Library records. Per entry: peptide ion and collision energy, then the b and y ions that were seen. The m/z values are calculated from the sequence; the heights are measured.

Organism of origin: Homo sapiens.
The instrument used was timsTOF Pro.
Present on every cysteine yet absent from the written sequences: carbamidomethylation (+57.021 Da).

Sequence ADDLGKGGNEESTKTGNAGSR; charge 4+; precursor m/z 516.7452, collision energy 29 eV
302.10   35 = b3,
319.17   88 = y3,
395.71   89 = y8^2,
554.27   78 = y11^2,
561.27   37 = y6,
662.32   69 = y7,
790.42   47 = y8,
825.40   68 = y17^2,
828.38   71 = b9,
891.46   32 = y9,
945.43   100 = b20^2,
978.50   38 = y10,
1107.54   15 = y11

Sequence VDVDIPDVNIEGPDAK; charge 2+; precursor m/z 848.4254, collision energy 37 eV
215.10   63 = b2,
314.17   31 = b3,
429.20   26 = b4,
487.25   21 = y5,
542.28   44 = b5,
616.29   35 = y6,
729.38   22 = y7,
843.42   49 = y8,
1080.56   41 = b10,
1154.57   100 = y11,
1209.60   28 = b11

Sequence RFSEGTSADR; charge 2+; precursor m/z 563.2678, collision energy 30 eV
448.22   27 = y4,
520.25   73 = b4,
606.28   44 = y6,
735.33   28 = y7,
822.36   100 = y8,
836.39   29 = b8,
951.42   28 = b9,
969.43   40 = y9

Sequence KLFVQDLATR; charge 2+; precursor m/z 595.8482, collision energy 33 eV
460.29   44 = y4,
488.32   46 = b4,
575.31   46 = y5,
703.37   80 = y6,
731.41   41 = b6,
802.44   100 = y7,
844.49   34 = b7,
949.51   63 = y8,
1062.59   86 = y9

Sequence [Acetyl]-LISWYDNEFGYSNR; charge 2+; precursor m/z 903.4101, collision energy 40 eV
356.22   100 = b3,
539.26   93 = y4,
596.28   100 = y5,
705.36   67 = b5,
743.35   79 = y6,
872.39   95 = y7,
986.43   92 = y8,
1063.47   12 = b8,
1101.46   78 = y9,
1264.52   96 = y10,
1450.60   50 = y11,
1537.63   29 = y12

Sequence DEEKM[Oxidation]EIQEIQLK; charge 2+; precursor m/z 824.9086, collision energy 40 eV
374.12   83 = b3,
630.38   99 = y5,
758.44   54 = y6,
778.29   48 = b6,
871.52   22 = y7,
891.38   100 = b7,
1000.57   17 = y8,
1019.43   12 = b8,
1147.60   35 = y9,
1148.48   40 = b9

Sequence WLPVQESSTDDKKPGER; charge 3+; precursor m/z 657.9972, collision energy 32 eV
300.17   11 = b2,
357.72   16 = y6^2,
361.18   10 = y3,
397.22   5 = b3,
415.23   17 = y7^2,
458.24   18 = y4,
496.29   15 = b4,
523.27   18 = y9^2,
566.78   16 = y10^2,
586.33   22 = y5,
610.30   25 = y11^2,
624.35   6 = b5,
674.82   22 = y12^2,
714.43   21 = y6,
738.85   55 = y13^2,
753.39   8 = b6,
788.38   12 = y14^2,
829.45   11 = y7,
836.91   100 = y15^2,
840.43   13 = b7,
893.45   10 = y16^2,
927.46   6 = b8,
944.48   12 = y8,
1045.53   7 = y9,
1132.56   12 = y10,
1219.59   13 = y11,
1348.63   3 = y12,
1476.69   8 = y13